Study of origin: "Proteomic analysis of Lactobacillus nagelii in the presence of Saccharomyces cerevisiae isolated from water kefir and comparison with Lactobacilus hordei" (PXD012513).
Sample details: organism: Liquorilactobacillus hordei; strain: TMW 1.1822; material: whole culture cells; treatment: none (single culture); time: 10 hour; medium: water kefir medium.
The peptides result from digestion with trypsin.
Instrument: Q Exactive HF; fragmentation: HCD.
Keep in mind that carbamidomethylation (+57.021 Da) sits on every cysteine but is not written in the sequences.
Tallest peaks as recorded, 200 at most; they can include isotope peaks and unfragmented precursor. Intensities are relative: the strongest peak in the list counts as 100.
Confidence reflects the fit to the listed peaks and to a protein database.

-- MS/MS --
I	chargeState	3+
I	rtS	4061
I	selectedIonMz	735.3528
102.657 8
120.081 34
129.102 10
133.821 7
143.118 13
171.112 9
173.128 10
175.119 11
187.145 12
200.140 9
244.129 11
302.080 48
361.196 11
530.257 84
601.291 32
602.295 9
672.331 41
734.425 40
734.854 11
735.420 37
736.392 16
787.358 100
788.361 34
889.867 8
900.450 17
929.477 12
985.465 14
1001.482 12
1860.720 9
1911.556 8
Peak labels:
| m/z | ion |
|---|---|
| 787.358 | y7 |
| 530.257 | y4 |
| 672.331 | y6 |
| 120.081 | immonium F |
| 788.361 | y7 13C |
| 601.291 | y5 |
| 900.450 | y8 |
| 985.465 | b9 |
| 143.118 | int. GL-CO |
| 1001.482 | y9 |
| 175.119 | y1 |
| 244.129 | b2 |
| 602.295 | y5 13C |
| 171.112 | int. GL |
Proposed peptide: DKGLAEQQDFATIDAAPEER
Reliability: fairly confident
Share of listed intensity explained: 62%; Backbone bonds with an ion: 9 of 19; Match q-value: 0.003; Precursor neutral mass: 2203.037 Da; Specificity: one end was not made by the enzyme; Order taken from the database: D1-K2, G3-D9, F10-A11, P17-E19